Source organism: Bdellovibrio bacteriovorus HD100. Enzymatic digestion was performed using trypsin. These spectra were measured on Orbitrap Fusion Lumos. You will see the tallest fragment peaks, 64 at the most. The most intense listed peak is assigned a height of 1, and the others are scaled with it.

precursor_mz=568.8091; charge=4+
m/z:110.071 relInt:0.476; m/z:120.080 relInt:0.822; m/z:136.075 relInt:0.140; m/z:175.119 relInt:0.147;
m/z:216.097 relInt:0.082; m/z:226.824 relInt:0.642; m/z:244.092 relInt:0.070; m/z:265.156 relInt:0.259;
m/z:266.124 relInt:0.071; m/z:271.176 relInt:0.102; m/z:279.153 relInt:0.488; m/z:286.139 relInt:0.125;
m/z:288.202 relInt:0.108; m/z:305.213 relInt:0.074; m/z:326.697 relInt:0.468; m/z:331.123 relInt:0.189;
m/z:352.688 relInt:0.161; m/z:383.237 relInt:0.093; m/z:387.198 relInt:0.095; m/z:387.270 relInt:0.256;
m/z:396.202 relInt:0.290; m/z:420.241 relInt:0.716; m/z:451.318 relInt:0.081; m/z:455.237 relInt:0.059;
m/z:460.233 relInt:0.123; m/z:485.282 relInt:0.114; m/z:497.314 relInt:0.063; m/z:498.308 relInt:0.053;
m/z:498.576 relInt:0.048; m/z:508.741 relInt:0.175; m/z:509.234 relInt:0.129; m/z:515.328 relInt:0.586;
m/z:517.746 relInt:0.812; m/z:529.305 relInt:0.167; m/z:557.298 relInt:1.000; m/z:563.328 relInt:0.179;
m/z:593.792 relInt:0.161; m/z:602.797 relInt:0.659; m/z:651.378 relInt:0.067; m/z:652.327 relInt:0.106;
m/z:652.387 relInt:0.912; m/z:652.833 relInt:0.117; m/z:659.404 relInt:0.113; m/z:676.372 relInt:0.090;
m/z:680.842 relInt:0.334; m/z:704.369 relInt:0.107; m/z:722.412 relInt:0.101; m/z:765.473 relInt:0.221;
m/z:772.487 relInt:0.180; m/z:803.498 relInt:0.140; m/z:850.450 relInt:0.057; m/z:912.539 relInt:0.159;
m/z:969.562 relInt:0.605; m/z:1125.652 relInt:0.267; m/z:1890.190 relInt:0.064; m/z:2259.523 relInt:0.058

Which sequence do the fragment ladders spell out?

Precursor record: m/z 568.8091 | charge 4+ | neutral mass 2271.207 Da.

From a start of water plus a proton (19.018), the y ions read from the C-terminal end:
y1 175.119: +156.101 = R
y2 288.202: +113.083 = L/I
y3 387.270: +99.068 = V
y4 515.328: +128.058 = Q
y5 652.387: +137.059 = H
y6 765.473: +113.086 = L/I
y7 912.539: +147.066 = F
y8 969.562: +57.023 = G
y 1125.652: +156.090 = a gap that may be R, or G + V (this step gives no order)
What is left from the last y ion to MH+: 1146.56 = an unassigned stretch

The b series is read from the N-terminus and starts from a proton (1.007):
b1 420.241: +419.234 = D with the terminal +304.21
b2 557.298: +137.057 = H
b3 704.369: +147.071 = F

Given the precursor mass, the b ion at 704.369 and the y ion at 1125.652 break bonds that are 443.20 apart: an unassigned stretch

These singly charged ions give only part of the sequence: [+304.2071]-DHF[443.20][156.090]GFLHQVLR. L is written for L/I.

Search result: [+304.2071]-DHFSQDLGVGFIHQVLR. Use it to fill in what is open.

443.20 Da is SQDL, whose residues add up to 443.202.
156.090 Da is GV, whose residues add up to 156.090.
Its calculated mass is 2271.208 Da, and the precursor gives 2271.207.

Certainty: 0.99
Labelled peaks: 110.071 (immonium H); 120.080 (immonium F); 175.119 (y1); 216.097 (internal-SQ); 244.092 (internal-QD); 266.124 (internal-HQ); 271.176 (y2-NH3); 279.153 (b2^2); 286.139 (internal-DLG); 288.202 (y2); 305.213 (cleaved tag); 326.697 (y5^2); 331.123 (internal-SQD); 352.688 (b3^2); 383.237 (y6^2); 387.198 (b4-H2O^2); 387.270 (y3); 396.202 (b4^2); 420.241 (b1); 455.237 (internal-GFIH); 460.233 (b5^2); 485.282 (y8^2); 497.314 (y4-H2O); 508.741 (b6-H2O^2); 509.234 (b6-NH3^2); 515.328 (y4); 517.746 (b6^2); 529.305 (a2); 557.298 (b2); 563.328 (y10^2); 593.792 (b8-H2O^2); 602.797 (b8^2); 652.327 (b9^2); 652.387 (y5); 652.833 (b9^2+i); 676.372 (a3); 680.842 (b10^2); 704.369 (b3); 765.473 (y6); 912.539 (y7); 969.562 (y8); 1125.652 (y10)